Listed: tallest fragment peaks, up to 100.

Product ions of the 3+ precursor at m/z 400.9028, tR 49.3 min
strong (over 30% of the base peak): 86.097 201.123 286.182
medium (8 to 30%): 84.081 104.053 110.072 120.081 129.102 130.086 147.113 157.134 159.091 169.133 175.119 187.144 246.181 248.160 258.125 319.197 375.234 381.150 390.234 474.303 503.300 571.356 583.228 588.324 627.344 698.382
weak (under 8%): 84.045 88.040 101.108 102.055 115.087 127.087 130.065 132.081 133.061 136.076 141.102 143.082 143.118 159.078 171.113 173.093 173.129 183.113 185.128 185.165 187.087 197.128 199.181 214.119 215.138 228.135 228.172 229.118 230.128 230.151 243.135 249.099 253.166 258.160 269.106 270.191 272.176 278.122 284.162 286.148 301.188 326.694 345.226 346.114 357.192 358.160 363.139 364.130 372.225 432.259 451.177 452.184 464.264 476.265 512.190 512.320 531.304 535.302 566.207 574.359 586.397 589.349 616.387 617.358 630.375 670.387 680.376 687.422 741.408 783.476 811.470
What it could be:
#1 LRLEDALAATK: 99%
Modified residues: none | Error: -0.7 ppm | Intensity explained: 43% | Bonds covered: 8 of 10 | Neutral mass: 1199.687 Da
Labelled peaks:
| m/z | ion |
|---|---|
| 84.05 | imm. E-H2O |
| 84.08 | imm. K-NH3 |
| 86.10 | imm. L/I |
| 88.04 | imm. D |
| 101.11 | imm. K |
| 102.06 | imm. E |
| 127.09 | b2-NH3^2 |
| 129.10 | y1-H2O |
| 130.09 | y1-NH3 |
| 147.11 | y1 |
| 230.15 | y2-H2O |
| 248.16 | y2 |
| 253.17 | b2-NH3 |
| 270.19 | b2 |
| 301.19 | y3-H2O |
| 319.20 | y3 |
| 358.16 | internal-LED |
| 372.23 | y4-H2O |
| 390.23 | y4 |
| 512.32 | b4 |
| 535.30 | y10-H2O^2 |
| 574.36 | y6 |
| 627.34 | b5 |
| 670.39 | a6 |
| 680.38 | b6-H2O |
| 698.38 | b6 |
| 783.48 | a7 |
| 811.47 | b7 |
Probably co-isolated: DQHMAIAWVK/3 at m/z 400.21, with y2 246.18, b3 381.15, y3 432.26, y4 503.30, b4 512.19, b5 583.23, y6 687.42

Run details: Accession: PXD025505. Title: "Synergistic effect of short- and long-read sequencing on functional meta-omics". Sample details: organism: human gut metagenome; material: feces; clinical group: healthy; extract: protein fraction from sequential DNA/RNA/protein extraction, in-gel tryptic digest. The digestion used trypsin. Instrument of acquisition: Q Exactive HF.